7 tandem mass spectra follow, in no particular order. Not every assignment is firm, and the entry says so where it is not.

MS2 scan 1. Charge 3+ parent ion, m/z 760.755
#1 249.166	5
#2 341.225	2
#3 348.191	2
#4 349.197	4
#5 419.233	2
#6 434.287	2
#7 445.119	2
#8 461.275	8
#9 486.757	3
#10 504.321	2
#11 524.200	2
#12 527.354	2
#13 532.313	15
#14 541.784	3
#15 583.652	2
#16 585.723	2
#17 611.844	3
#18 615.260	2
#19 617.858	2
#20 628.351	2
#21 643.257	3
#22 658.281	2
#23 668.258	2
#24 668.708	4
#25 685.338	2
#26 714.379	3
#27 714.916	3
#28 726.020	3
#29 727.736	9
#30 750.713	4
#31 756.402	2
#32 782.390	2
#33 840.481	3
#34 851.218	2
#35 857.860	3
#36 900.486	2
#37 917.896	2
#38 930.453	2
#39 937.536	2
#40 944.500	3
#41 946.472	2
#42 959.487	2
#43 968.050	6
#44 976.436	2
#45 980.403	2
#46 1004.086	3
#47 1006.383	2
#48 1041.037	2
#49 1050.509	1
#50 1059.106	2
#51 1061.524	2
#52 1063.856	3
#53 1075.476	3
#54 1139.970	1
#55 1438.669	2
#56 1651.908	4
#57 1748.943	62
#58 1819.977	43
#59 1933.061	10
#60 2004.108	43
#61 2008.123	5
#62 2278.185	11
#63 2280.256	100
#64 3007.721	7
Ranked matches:
* YLAIAPPIIK[hydroxyisobutyryl]QSTIVC[Carbamidomethyl]HNR, probability 30%
* none of these, probability 70%
Neutral mass: 2279.243 Da
Labelled peaks:
#1 249.166	5 ?
#2 341.225	2 ?
#3 348.191	2 b3
#4 349.197	4 ?
#5 419.233	2 ?
#6 434.287	2 ?
#7 445.119	2 ?
#8 461.275	8 b4
#9 486.757	3 ?
#10 504.321	2 a5
#11 524.200	2 ?
#12 527.354	2 ?
#13 532.313	15 b5
#14 541.784	3 ?
#15 583.652	2 ?
#16 585.723	2 ?
#17 611.844	3 ?
#18 615.260	2 ?
#19 617.858	2 ?
#20 628.351	2 ?
#21 643.257	3 ?
#22 658.281	2 ?
#23 668.258	2 ?
#24 668.708	4 y17^3
#25 685.338	2 ?
#26 714.379	3 ?
#27 714.916	3 ?
#28 726.020	3 ?
#29 727.736	9 ?
#30 750.713	4 ?
#31 756.402	2 ?
#32 782.390	2 ?
#33 840.481	3 ?
#34 851.218	2 ?
#35 857.860	3 ?
#36 900.486	2 ?
#37 917.896	2 ?
#38 930.453	2 ?
#39 937.536	2 ?
#40 944.500	3 ?
#41 946.472	2 ?
#42 959.487	2 ?
#43 968.050	6 ?
#44 976.436	2 ?
#45 980.403	2 ?
#46 1004.086	3 ?
#47 1006.383	2 ?
#48 1041.037	2 ?
#49 1050.509	1 ?
#50 1059.106	2 y18^2
#51 1061.524	2 ?
#52 1063.856	3 ?
#53 1075.476	3 ?
#54 1139.970	1 ?
#55 1438.669	2 ?
#56 1651.908	4 y13
#57 1748.943	62 y14
#58 1819.977	43 y15
#59 1933.061	10 y16
#60 2004.108	43 y17
#61 2008.123	5 ?
#62 2278.185	11 ?
#63 2280.256	100 prec
#64 3007.721	7 ?

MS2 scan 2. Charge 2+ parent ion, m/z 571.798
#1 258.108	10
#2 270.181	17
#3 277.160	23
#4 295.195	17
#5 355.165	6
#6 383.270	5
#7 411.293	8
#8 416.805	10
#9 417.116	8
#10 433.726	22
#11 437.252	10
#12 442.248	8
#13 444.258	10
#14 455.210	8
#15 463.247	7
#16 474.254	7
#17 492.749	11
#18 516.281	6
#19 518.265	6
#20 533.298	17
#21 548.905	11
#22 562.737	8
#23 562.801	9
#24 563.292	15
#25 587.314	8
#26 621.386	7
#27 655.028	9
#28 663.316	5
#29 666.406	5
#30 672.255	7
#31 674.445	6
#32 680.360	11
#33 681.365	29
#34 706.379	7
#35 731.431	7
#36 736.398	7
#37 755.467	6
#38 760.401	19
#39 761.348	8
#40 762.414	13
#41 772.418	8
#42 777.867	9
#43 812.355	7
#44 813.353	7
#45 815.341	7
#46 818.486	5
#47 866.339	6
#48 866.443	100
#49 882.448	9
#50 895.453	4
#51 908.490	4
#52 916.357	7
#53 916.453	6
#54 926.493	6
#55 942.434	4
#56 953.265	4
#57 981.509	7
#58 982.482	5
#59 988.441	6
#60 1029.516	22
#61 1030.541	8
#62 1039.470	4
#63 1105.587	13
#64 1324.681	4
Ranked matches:
* IYWFK[hydroxyisobutyryl]DGK, probability 55%
* IYWFKDGK[hydroxyisobutyryl], probability 35%
Neutral mass: 1141.581 Da
Labelled peaks (top candidate):
#1 258.108	10 ?
#2 270.181	17 ?
#3 277.160	23 b2
#4 295.195	17 ?
#5 355.165	6 ?
#6 383.270	5 ?
#7 411.293	8 ?
#8 416.805	10 ?
#9 417.116	8 ?
#10 433.726	22 y6^2
#11 437.252	10 ?
#12 442.248	8 ?
#13 444.258	10 ?
#14 455.210	8 ?
#15 463.247	7 ?
#16 474.254	7 ?
#17 492.749	11 ?
#18 516.281	6 ?
#19 518.265	6 ?
#20 533.298	17 y4
#21 548.905	11 ?
#22 562.737	8 ?
#23 562.801	9 prec-18^2
#24 563.292	15 prec-17^2
#25 587.314	8 ?
#26 621.386	7 ?
#27 655.028	9 ?
#28 663.316	5 internal WFK[hydroxyisobutyryl]D
#29 666.406	5 ?
#30 672.255	7 ?
#31 674.445	6 ?
#32 680.360	11 y5
#33 681.365	29 ?
#34 706.379	7 ?
#35 731.431	7 ?
#36 736.398	7 ?
#37 755.467	6 ?
#38 760.401	19 ?
#39 761.348	8 ?
#40 762.414	13 ?
#41 772.418	8 ?
#42 777.867	9 ?
#43 812.355	7 ?
#44 813.353	7 ?
#45 815.341	7 ?
#46 818.486	5 ?
#47 866.339	6 ?
#48 866.443	100 y6
#49 882.448	9 ?
#50 895.453	4 ?
#51 908.490	4 ?
#52 916.357	7 ?
#53 916.453	6 ?
#54 926.493	6 ?
#55 942.434	4 ?
#56 953.265	4 ?
#57 981.509	7 ?
#58 982.482	5 ?
#59 988.441	6 ?
#60 1029.516	22 y7
#61 1030.541	8 ?
#62 1039.470	4 ?
#63 1105.587	13 ?
#64 1324.681	4 ?

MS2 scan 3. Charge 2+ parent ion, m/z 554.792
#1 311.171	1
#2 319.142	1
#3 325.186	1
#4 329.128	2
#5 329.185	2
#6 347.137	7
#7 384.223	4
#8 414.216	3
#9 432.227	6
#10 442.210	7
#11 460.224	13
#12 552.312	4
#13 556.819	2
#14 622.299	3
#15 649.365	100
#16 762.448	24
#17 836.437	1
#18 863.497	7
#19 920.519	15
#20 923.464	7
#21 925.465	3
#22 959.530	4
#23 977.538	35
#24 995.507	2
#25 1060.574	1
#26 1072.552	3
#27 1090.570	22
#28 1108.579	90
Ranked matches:
* MGGTLPK[hydroxyisobutyryl]YR, probability 90%
Modifications: hydroxyisobutyrylation on K7
Molecular formula: C49H81N13O14S
From protein: Glycine N-acyltransferase-like protein Keg1 (Keg1, Q9DCY0)
Species: Mus musculus
Neutral mass: 1107.569 Da
Order not fixed by the main ion series: K7-R9
Labelled peaks:
#1 311.171	1 ?
#2 319.142	1 a4
#3 325.186	1 y4^2
#4 329.128	2 b4-18
#5 329.185	2 ?
#6 347.137	7 b4
#7 384.223	4 ?
#8 414.216	3 ?
#9 432.227	6 a5
#10 442.210	7 b5-18
#11 460.224	13 b5
#12 552.312	4 y3
#13 556.819	2 ?
#14 622.299	3 ?
#15 649.365	100 y4
#16 762.448	24 y5
#17 836.437	1 ?
#18 863.497	7 y6
#19 920.519	15 y7
#20 923.464	7 ?
#21 925.465	3 ?
#22 959.530	4 y8-18
#23 977.538	35 y8
#24 995.507	2 ?
#25 1060.574	1 ?
#26 1072.552	3 ?
#27 1090.570	22 ?
#28 1108.579	90 prec

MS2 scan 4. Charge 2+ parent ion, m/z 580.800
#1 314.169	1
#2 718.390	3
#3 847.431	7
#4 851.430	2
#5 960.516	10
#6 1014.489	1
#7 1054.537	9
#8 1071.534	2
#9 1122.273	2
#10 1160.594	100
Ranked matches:
* AELEK[hydroxyisobutyryl]HGYK, probability 85%
* none of these, probability 15%
Modifications: hydroxyisobutyrylation on K5
Molecular formula: C52H81N13O17
From protein: 26S proteasome complex subunit SEM1 (Sem1, P60897)
Species: Mus musculus
Neutral mass: 1159.585 Da
Order not fixed by the main ion series: A1-E2, K5-G7
Labelled peaks:
#1 314.169	1 b3
#2 718.390	3 y5
#3 847.431	7 y6
#4 851.430	2 b7
#5 960.516	10 y7
#6 1014.489	1 b8
#7 1054.537	9 ?
#8 1071.534	2 ?
#9 1122.273	2 ?
#10 1160.594	100 prec

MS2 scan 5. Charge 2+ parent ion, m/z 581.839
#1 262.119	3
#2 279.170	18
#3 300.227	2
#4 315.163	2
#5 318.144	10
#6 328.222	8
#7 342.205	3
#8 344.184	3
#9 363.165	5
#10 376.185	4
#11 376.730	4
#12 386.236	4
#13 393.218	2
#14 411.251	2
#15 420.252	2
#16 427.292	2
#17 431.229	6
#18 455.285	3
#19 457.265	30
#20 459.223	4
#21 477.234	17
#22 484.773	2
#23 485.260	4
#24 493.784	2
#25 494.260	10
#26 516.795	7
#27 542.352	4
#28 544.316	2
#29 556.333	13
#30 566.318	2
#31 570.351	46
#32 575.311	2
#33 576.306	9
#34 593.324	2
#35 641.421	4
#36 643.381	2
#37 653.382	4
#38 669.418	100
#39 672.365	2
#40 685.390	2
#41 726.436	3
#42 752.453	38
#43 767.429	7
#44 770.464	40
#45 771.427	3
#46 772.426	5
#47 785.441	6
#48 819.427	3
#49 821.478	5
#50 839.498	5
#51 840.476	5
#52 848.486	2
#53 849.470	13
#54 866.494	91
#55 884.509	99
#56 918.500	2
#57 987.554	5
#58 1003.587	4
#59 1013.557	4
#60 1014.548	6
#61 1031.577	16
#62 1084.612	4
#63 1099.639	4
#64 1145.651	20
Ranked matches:
* LK[hydroxyisobutyryl]EIVTNFL, probability 90%
Modifications: hydroxyisobutyrylation on K2
Molecular formula: C55H91N11O16
From protein: ATP synthase F(1) complex subunit alpha, mitochondrial (Atp5f1a, Q03265)
Species: Mus musculus
Neutral mass: 1161.663 Da
Specificity: one end was not made by the enzyme
Order not fixed by the main ion series: L1-K2
Labelled peaks:
#1 262.119	3 internal NF
#2 279.170	18 y2
#3 300.227	2 a2
#4 315.163	2 ?
#5 318.144	10 ?
#6 328.222	8 b2
#7 342.205	3 ?
#8 344.184	3 internal K[hydroxyisobutyryl]E
#9 363.165	5 internal TNF
#10 376.185	4 y3-17
#11 376.730	4 b6-18^2
#12 386.236	4 ?
#13 393.218	2 ?
#14 411.251	2 ?
#15 420.252	2 ?
#16 427.292	2 ?
#17 431.229	6 ?
#18 455.285	3 ?
#19 457.265	30 b3
#20 459.223	4 ?
#21 477.234	17 y4-17
#22 484.773	2 ?
#23 485.260	4 ?
#24 493.784	2 ?
#25 494.260	10 y4
#26 516.795	7 ?
#27 542.352	4 a4
#28 544.316	2 ?
#29 556.333	13 internal K[hydroxyisobutyryl]EIV
#30 566.318	2 ?
#31 570.351	46 b4
#32 575.311	2 ?
#33 576.306	9 y5-17
#34 593.324	2 y5
#35 641.421	4 a5
#36 643.381	2 ?
#37 653.382	4 ?
#38 669.418	100 b5
#39 672.365	2 ?
#40 685.390	2 ?
#41 726.436	3 ?
#42 752.453	38 b6-18
#43 767.429	7 ?
#44 770.464	40 b6
#45 771.427	3 ?
#46 772.426	5 ?
#47 785.441	6 ?
#48 819.427	3 ?
#49 821.478	5 ?
#50 839.498	5 ?
#51 840.476	5 ?
#52 848.486	2 ?
#53 849.470	13 ?
#54 866.494	91 b7-18
#55 884.509	99 b7
#56 918.500	2 ?
#57 987.554	5 ?
#58 1003.587	4 a8
#59 1013.557	4 b8-18
#60 1014.548	6 b8-17
#61 1031.577	16 b8
#62 1084.612	4 ?
#63 1099.639	4 ?
#64 1145.651	20 ?

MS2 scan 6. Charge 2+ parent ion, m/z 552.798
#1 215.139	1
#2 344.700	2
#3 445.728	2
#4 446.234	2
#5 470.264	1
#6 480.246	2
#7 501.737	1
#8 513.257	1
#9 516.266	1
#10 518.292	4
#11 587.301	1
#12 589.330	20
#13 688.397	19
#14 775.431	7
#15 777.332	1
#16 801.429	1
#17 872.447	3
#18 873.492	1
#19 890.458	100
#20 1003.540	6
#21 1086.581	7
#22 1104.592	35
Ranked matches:
* TLDSVAK[hydroxyisobutyryl]ER, probability 90%
Modifications: hydroxyisobutyrylation on K7
Molecular formula: C46H81N13O18
From protein: Prelamin-A/C (Lmna, P48678)
Species: Mus musculus
Neutral mass: 1103.581 Da
Order not fixed by the main ion series: E8-R9
Labelled peaks:
#1 215.139	1 b2
#2 344.700	2 y5^2
#3 445.728	2 y7^2
#4 446.234	2 ?
#5 470.264	1 ?
#6 480.246	2 ?
#7 501.737	1 ?
#8 513.257	1 ?
#9 516.266	1 b5
#10 518.292	4 y3
#11 587.301	1 b6
#12 589.330	20 y4
#13 688.397	19 y5
#14 775.431	7 y6
#15 777.332	1 ?
#16 801.429	1 b7
#17 872.447	3 y7-18
#18 873.492	1 ?
#19 890.458	100 y7
#20 1003.540	6 y8
#21 1086.581	7 ?
#22 1104.592	35 prec

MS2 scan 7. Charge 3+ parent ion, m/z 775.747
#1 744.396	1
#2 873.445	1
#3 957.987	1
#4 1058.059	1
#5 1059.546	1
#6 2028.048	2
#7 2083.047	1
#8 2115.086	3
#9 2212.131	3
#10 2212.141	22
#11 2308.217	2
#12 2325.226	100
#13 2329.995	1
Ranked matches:
* IPSLDELEVIEK[hydroxyisobutyryl]EEAGSRPK, probability 30%
* none of these, probability 70%
Neutral mass: 2324.219 Da
Labelled peaks:
#1 744.396	1 y7
#2 873.445	1 y8
#3 957.987	1 y16^2
#4 1058.059	1 y18^2
#5 1059.546	1 ?
#6 2028.048	2 y17
#7 2083.047	1 ?
#8 2115.086	3 y18
#9 2212.131	3 y19
#10 2212.141	22 ?
#11 2308.217	2 ?
#12 2325.226	100 prec
#13 2329.995	1 ?

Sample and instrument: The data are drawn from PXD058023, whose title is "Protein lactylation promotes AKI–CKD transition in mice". In terms of species, the sample is from Mus musculus. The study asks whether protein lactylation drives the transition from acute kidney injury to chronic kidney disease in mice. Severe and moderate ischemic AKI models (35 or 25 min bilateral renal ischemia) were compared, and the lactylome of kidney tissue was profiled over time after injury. Protease: trypsin. Analysis was carried out on timsTOF Pro. Charge deconvolution was applied to those fragments whose charge was readable.